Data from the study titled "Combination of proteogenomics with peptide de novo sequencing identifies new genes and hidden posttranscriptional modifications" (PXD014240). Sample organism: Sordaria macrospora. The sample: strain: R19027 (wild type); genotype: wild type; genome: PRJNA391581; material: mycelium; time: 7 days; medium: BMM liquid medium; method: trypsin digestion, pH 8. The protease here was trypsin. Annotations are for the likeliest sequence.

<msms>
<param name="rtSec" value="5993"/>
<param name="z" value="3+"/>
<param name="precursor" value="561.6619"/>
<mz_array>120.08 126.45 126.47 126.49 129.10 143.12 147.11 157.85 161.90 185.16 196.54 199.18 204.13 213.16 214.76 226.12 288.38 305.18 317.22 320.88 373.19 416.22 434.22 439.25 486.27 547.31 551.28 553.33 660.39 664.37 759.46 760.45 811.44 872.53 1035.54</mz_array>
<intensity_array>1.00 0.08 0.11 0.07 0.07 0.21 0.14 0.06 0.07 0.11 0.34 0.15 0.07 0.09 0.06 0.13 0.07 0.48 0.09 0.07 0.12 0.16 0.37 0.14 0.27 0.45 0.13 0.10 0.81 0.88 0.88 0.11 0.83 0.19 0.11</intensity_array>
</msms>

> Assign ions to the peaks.
147.11 y1+, 204.13 y2+, 305.18 y3+, 434.22 y4+, 547.31 y5+, 660.39 y6+, 759.46 y7+, 872.53 y8+, 439.25 b4+, 664.37 b6+, 811.44 b7+, 129.10 y1-H2O+, 416.22 y4-H2O+, 185.16 internal LV-CO, 213.16 internal LV, 226.12 internal PQ, 373.19 internal PQF, 486.27 internal PQFL, 551.28 internal PIDPQ

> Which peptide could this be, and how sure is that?
IPIDPQFLVLIETGK
Estimated probability: 0.99